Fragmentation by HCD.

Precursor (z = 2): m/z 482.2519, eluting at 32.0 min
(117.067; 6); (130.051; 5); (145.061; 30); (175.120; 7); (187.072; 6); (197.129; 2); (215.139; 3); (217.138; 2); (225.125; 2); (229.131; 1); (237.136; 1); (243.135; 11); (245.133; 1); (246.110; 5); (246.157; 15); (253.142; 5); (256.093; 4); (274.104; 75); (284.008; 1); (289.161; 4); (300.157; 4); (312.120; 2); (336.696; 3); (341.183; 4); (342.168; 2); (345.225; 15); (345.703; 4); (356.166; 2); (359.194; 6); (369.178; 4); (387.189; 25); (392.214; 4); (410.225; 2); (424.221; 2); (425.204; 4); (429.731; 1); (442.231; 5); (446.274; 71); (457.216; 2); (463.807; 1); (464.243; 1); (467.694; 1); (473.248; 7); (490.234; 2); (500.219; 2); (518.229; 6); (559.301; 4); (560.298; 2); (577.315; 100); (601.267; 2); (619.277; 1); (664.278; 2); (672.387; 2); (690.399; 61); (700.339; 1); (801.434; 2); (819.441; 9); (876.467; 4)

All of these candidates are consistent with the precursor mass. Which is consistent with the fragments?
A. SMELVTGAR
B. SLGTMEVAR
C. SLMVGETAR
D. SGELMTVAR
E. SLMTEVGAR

Which one? D, SGELMTVAR. How many b and y ions does each candidate match? 3 for A, 7 for B, 3 for C, 16 for D and 3 for E.

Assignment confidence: near certain, 99%
Annotated peaks: 175.120 [y1]; 246.157 [y2]; 345.225 [y3]; 446.274 [y4]; 577.315 [y5]; 289.161 [y5(2+)]; 690.399 [y6]; 345.703 [y6(2+)]; 819.441 [y7]; 410.225 [y7(2+)]; 876.467 [y8]; 145.061 [b2]; 274.104 [b3]; 387.189 [b4]; 518.229 [b5]; 619.277 [b6]; 229.131 [y2-NH3]; 559.301 [y5-H2O]; 672.387 [y6-H2O]; 336.696 [y6-H2O(2+)]; 801.434 [y7-H2O]; 429.731 [y8-H2O(2+)]; 256.093 [b3-H2O]; 369.178 [b4-H2O]; 500.219 [b5-H2O]; 601.267 [b6-H2O]; 700.339 [b7-H2O]; 117.067 [a2]; 246.110 [a3]; 359.194 [a4]; 490.234 [a5]; 473.248 [p-H2O(2+)]; 187.072 [int(GE)]; 215.139 [int(EL-CO)]; 217.138 [int(LM-CO)]; 225.125 [int(EL-H2O)]; 243.135 [int(EL)]; 245.133 [int(LM)]; 300.157 [int(GEL)]